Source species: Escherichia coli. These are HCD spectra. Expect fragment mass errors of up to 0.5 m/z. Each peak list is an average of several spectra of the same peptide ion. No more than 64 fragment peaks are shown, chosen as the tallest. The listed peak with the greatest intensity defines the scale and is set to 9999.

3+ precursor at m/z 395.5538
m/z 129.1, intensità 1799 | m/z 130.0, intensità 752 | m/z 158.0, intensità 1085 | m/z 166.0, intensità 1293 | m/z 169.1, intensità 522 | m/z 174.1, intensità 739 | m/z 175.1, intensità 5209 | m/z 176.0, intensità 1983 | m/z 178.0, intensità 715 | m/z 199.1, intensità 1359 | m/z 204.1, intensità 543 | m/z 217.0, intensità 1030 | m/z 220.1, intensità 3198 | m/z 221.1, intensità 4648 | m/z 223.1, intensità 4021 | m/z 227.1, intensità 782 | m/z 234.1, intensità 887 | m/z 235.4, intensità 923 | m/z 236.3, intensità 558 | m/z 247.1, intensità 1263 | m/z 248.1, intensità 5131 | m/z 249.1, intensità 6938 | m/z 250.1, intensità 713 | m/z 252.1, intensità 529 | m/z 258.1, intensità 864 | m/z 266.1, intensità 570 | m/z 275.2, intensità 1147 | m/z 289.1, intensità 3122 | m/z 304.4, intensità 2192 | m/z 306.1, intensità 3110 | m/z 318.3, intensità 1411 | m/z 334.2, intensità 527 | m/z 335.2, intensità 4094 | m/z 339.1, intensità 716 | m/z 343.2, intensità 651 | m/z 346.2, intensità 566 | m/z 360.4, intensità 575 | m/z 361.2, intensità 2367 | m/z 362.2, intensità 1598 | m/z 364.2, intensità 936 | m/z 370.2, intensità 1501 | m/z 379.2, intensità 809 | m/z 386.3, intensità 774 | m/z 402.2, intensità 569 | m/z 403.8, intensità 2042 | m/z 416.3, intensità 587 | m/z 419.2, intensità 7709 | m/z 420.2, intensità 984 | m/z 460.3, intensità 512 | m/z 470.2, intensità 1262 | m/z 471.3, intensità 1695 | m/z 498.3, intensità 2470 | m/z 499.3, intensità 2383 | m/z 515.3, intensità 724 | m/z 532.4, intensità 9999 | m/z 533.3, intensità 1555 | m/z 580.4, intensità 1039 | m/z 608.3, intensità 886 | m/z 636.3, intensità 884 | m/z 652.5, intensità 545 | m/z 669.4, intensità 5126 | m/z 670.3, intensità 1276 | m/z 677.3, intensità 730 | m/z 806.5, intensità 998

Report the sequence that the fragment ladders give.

Charge 3+ and m/z 395.5538 put the neutral mass of the precursor at 1183.640 Da.

y ladder, starting at 19.018 for water plus a proton, read from the C-terminus:
y1 175.1: +156.1 = R
y2 306.1: +131.0 = M
y3 419.2: +113.1 = L/I
y4 532.4: +113.2 = L/I
y5 669.4: +137.0 = H
y6 806.5: +137.1 = H
Spacing between the final y ion and MH+: 378.1 = an unresolved gap

b fragments, read from the N-terminus, starting with one proton (1.007):
b2 266.1: +265.1 = tentatively H + K/Q, order unknown
b3 379.2: +113.1 = L/I

Reading, N- to C-terminus: <gap 265.1>LHHLLMR (unresolved stretches are given as masses). Any L could be I.

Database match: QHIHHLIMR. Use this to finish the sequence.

265.1 Da is QH, whose residues add up to 265.117.
The whole peptide comes to 1183.640 Da, against 1183.640 measured.

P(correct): 0.99
Marked peaks: 175.1 -> y1 | 248.1 -> b2-H2O | 249.1 -> b2-NH3 | 266.1 -> b2 | 289.1 -> y2-NH3 | 306.1 -> y2 | 318.3 -> b5-H2O 2+ | 335.2 -> y5 2+ | 361.2 -> b3-H2O | 379.2 -> b3 | 402.2 -> y3-NH3 | 403.8 -> y6 2+ | 419.2 -> y3 | 420.2 -> y3 M+1 | 460.3 -> y7 2+ | 498.3 -> b4-H2O | 515.3 -> y4-NH3 | 532.4 -> y4 | 533.3 -> y4 M+1 | 669.4 -> y5 | 670.3 -> y5 M+1 | 806.5 -> y6